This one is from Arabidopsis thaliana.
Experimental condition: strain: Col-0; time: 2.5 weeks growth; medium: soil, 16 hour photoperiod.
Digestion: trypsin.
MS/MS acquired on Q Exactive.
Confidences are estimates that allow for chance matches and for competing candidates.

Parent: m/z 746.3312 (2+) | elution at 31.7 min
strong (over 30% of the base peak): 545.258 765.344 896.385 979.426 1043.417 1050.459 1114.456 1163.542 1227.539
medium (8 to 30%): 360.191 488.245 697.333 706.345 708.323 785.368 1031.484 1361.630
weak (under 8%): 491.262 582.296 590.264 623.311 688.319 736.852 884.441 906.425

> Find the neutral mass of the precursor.
Multiplying (m/z − 1.00728) by 2 gives a neutral mass of 1490.648 Da.

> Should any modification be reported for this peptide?
Yes - oxidation on M5.

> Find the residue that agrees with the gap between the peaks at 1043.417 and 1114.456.
The gap equals 71.039 and corresponds to alanine (A), which has a residue mass of 71.037.

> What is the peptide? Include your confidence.
- YTIAM(+15.99)MGYGPEDK [0.98]

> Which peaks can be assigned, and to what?
y5: 545.258
y6 +Y: 708.323
y7 +G: 765.344
y8 +M: 896.385
y9 +M(+15.99): 1043.417
y10 +A: 1114.456
y11 +I: 1227.539
y9-CH4SO: 979.426
y10-CH4SO: 1050.459
y11-CH4SO: 1163.542
b3-H2O: 360.191

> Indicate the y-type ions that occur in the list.
y5, y6, y7, y8, y9, y10 and y11.